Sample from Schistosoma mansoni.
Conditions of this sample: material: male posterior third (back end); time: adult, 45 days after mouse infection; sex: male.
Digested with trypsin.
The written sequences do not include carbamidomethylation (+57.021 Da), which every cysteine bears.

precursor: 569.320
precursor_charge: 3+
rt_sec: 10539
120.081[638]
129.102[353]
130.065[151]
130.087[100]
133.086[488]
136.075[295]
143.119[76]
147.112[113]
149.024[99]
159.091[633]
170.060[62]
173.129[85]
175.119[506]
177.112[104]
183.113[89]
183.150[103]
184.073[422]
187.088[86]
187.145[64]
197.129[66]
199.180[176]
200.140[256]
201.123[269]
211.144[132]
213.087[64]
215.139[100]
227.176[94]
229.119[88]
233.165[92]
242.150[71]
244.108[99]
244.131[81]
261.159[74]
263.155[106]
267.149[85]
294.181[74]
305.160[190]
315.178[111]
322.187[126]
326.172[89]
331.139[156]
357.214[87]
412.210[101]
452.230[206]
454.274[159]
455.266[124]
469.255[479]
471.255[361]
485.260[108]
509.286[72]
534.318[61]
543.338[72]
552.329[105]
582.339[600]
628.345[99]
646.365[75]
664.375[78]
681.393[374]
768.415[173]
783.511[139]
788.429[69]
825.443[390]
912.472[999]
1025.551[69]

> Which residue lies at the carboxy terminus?
Arginine, written R.

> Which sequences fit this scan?
  NIKDPLISGWLFFR (99%)

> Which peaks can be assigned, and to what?
120.081: imm(F) | 159.091: imm(W) | 173.129: internal IS-CO | 175.119: y1 | 183.113: internal IS-H2O | 183.150: internal PL-CO | 199.180: internal LI-CO | 200.140: a2 | 201.123: internal IS | 211.144: internal PL | 213.087: internal DP | 227.176: internal LI | 233.165: internal LF-CO | 244.108: internal GW | 244.131: internal KD | 261.159: internal LF | 305.160: y2-NH3 | 322.187: y2 | 326.172: internal DPL | 331.139: internal SGW | 357.214: internal IKD | 452.230: y3-NH3 | 469.255: y3 | 471.255: b4 | 582.339: y4 | 681.393: b6 | 768.415: y5 | 825.443: y6 | 912.472: y7 | 1025.551: y8